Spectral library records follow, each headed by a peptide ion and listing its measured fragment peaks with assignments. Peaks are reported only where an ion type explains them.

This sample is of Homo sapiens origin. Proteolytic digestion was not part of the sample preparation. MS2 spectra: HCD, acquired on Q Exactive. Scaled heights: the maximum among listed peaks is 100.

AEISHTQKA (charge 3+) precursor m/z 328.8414
671.348: 26 (y6)
584.317: 13 (y5)
567.293: 9 (y5-NH3)
457.243: 9 (y8^2)
448.234: 27 (b8^2)
447.256: 20 (y4)
439.726: 9 (b8-NH3^2)
439.229: 11 (b8-H2O^2)
392.719: 41 (y7^2)
383.716: 10 (y7-H2O^2)
336.176: 33 (y6^2)
327.172: 16 (y6-H2O^2)
292.661: 32 (y5^2)
284.150: 8 (y5-NH3^2)
283.656: 7 (y5-H2O^2)
218.150: 18 (y2)
201.124: 10 (y2-NH3)
201.087: 33 (b2)
173.092: 94 (a2)
110.071: 17 (imm. H)
102.055: 54 (imm. E)
90.056: 24 (y1)
86.097: 100 (imm. L/I)
84.081: 47 (imm. K-NH3)
84.045: 18 (imm. E-H2O)
74.061: 7 (imm. T)
Reliability: confident, 99%

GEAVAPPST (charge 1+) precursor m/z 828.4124
525.267: 3 (b6)
497.272: 1 (a6)
472.241: 9 (y5)
454.229: 1 (y5-H2O)
428.214: 3 (b5)
401.203: 100 (y4)
400.219: 4 (a5)
383.192: 3 (y4-H2O)
357.177: 2 (b4)
304.150: 3 (y3)
282.145: 1 (int PPS)
258.109: 4 (b3)
169.097: 2 (int AP)
Reliability: confident, 99%

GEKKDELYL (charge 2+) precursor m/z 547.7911
963.482: 27 (b8)
908.511: 14 (y7)
800.414: 59 (b7)
782.405: 12 (b7-H2O)
780.413: 8 (y6)
687.329: 14 (b6)
558.290: 7 (b5)
538.785: 6 (parent-H2O^2)
482.243: 45 (b8^2)
473.238: 13 (b8-H2O^2)
454.757: 13 (y7^2)
400.711: 13 (b7^2)
295.165: 67 (y2)
277.156: 7 (y2-H2O)
243.134: 7 (int EL)
187.071: 27 (b2)
169.061: 6 (b2-H2O)
159.077: 27 (a2)
136.076: 100 (imm. Y)
132.102: 54 (y1)
86.098: 70 (imm. L/I)
Reliability: confident, 99%

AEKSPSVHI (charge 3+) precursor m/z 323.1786
639.344: 2 (y6)
552.311: 2 (y5)
455.262: 2 (y4)
439.740: 2 (y8-H2O^2)
329.182: 4 (b3)
269.161: 5 (y2)
173.092: 3 (a2)
132.102: 7 (y1)
110.072: 10 (imm. H)
102.055: 4 (imm. E)
101.108: 3 (imm. K)
86.097: 40 (imm. L/I)
84.081: 55 (imm. K-NH3)
84.045: 7 (imm. E-H2O)
72.082: 100 (imm. V)
70.066: 11 (imm. P)
Reliability: confident, 98%

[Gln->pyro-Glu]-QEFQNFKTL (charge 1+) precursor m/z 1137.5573
1120.540: 15 (parent-NH3)
1119.551: 21 (parent-H2O)
1006.462: 54 (b8)
989.441: 7 (b8-NH3)
988.458: 16 (b8-H2O)
978.469: 9 (a8)
897.486: 7 (y7)
888.384: 14 (b7-NH3)
777.318: 100 (b6)
630.251: 74 (b5)
622.356: 13 (y5)
613.222: 14 (b5-NH3)
602.255: 7 (a5)
516.209: 26 (b4)
508.313: 19 (y4)
405.177: 12 (int EFQ)
390.216: 7 (int NFK)
388.149: 15 (b3)
361.244: 32 (y3)
120.081: 18 (imm. F)
86.097: 6 (imm. L/I)
84.081: 6 (imm. K-NH3)
Reliability: confident, 99%

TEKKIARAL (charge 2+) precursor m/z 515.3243
799.552: 33 (y7)
671.457: 86 (y6)
600.367: 11 (b5)
543.362: 72 (y5)
487.289: 11 (b4)
464.800: 10 (y8^2)
455.796: 9 (y8-H2O^2)
449.777: 7 (b8^2)
430.278: 33 (y4)
414.260: 11 (b7^2)
400.280: 100 (y7^2)
391.770: 7 (y7-NH3^2)
359.242: 5 (y3)
359.193: 8 (b3)
341.184: 4 (b3-H2O)
336.232: 5 (y6^2)
258.146: 4 (int EK)
257.197: 12 (int KK)
240.135: 13 (int EK-H2O)
231.098: 27 (b2)
203.103: 31 (a2)
132.102: 4 (y1)
102.055: 9 (imm. E)
86.097: 25 (imm. L/I)
84.081: 31 (imm. K-NH3)
84.045: 9 (imm. E-H2O)
74.061: 10 (a1)
Reliability: confident, 99%